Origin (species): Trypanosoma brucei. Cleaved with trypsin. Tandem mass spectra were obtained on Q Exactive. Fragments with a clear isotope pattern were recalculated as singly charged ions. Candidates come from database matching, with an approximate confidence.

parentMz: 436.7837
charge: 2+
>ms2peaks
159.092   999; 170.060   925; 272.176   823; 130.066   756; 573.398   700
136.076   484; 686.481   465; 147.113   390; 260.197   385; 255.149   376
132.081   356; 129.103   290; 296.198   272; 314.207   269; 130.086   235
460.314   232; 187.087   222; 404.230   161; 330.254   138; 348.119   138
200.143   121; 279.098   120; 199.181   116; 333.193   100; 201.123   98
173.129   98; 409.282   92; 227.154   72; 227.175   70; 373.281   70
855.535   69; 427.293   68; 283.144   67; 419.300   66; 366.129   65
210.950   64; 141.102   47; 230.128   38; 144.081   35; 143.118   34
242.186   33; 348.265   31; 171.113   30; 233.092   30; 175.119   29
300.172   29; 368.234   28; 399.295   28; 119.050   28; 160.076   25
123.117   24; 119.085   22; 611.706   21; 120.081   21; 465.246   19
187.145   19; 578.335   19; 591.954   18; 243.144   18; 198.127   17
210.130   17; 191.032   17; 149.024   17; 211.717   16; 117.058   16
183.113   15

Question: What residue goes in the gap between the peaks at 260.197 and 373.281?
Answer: The spacing of 113.084 matches leucine or isoleucine (L/I), whose residue mass is 113.084.

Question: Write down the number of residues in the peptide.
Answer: Residues: 7.

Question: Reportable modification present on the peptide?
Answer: No reportable modification.

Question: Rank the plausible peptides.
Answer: WILSILK
Est. probability: 99%
Other possibilities: none

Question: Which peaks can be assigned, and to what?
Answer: 147.113 [y1] | 260.197 [y2] | 373.281 [y3] | 460.314 [y4] | 573.398 [y5] | 686.481 [y6] | 300.172 [b2] | 129.103 [y1-H2O] | 130.086 [y1-NH3] | 242.186 [y2-H2O] | 272.176 [a2] | 173.129 [int(LS-CO)] | 183.113 [int(LS-H2O)] | 199.181 [int(IL-CO)] | 201.123 [int(LS)] | 227.175 [int(IL)] | 296.198 [int(ILS-H2O)] | 314.207 [int(ILS)] | 427.293 [int(ILSI)] | 159.092 [immonium W]

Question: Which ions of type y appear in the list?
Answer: y1, y2, y3, y4, y5 and y6.